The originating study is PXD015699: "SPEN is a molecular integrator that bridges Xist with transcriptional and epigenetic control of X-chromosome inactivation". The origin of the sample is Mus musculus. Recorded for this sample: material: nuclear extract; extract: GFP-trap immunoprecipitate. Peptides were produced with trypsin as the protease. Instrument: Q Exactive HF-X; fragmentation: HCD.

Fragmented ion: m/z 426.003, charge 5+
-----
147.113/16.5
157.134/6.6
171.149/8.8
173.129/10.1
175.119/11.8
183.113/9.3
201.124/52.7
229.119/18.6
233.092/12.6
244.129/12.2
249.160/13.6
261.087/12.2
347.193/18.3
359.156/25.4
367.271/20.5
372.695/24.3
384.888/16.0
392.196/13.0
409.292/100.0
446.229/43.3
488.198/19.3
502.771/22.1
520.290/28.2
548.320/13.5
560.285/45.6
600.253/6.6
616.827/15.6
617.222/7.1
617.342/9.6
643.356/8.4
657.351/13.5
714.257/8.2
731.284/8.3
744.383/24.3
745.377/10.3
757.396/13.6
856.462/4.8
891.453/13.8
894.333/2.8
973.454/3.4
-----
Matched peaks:
mz,ion
147.113,y1
201.124,internal-LD-28
229.119,internal-LD
244.129,b2
359.156,b3
372.695,y6^2
392.196,y3
446.229,y7^2
488.198,b4
502.771,y8^2
520.290,y4
560.285,y9^2
616.827,y10^2
657.351,y5
714.257,b6-17
731.284,b6
744.383,y6
891.453,y7
Leading candidate: KDDEENYLDLFSHKNMK, 0.99
Modifications: none
Chemical formula: C92H140N24O32S
Explained intensity: 56%
Bonds covered: 13 of 16
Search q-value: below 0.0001
From protein: KH domain-containing, RNA-binding, signal transduction-associated protein 1 (Khdrbs1, Q60749)
Position in protein: 139-155
Species: Mus musculus
Measured neutral mass: 2124.979 Da
Order taken from the database: K1-D2, E5-N6, N15-M16